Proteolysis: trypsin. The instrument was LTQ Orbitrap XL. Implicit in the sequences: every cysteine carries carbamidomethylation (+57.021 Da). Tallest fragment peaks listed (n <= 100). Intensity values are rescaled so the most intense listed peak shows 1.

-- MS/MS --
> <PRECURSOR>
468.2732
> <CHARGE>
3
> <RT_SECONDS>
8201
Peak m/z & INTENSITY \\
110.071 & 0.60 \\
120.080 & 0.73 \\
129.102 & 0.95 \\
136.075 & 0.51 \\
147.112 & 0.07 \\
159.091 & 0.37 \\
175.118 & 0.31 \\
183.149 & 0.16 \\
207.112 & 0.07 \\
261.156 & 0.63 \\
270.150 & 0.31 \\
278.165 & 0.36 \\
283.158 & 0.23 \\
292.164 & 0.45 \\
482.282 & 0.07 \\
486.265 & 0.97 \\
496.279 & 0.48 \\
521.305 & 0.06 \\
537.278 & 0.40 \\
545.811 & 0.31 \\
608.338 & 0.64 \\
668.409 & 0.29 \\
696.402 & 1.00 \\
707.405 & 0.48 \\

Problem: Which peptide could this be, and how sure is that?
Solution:
* LRDTPIVSFINK [very strong]

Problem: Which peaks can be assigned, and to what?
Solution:
120.080 → imm. F
129.102 → y1-H2O
147.112 → y1
261.156 → y2
283.158 → b5-H2O(2+)
292.164 → b5(2+)
486.265 → b4
521.305 → y4
608.338 → y5
668.409 → a6
696.402 → b6
707.405 → y6

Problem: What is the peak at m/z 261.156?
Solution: The peak at m/z 261.156 is assigned to y2, which represents the last 2 residues (NK), charge 1+.

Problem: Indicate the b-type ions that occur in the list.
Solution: b4, b5 and b6.

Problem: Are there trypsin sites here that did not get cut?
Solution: missed=1; after R2.

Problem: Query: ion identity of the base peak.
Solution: m/z 696.402 corresponds to b6, i.e. the first 6 residues (LRDTPI), charge 1+.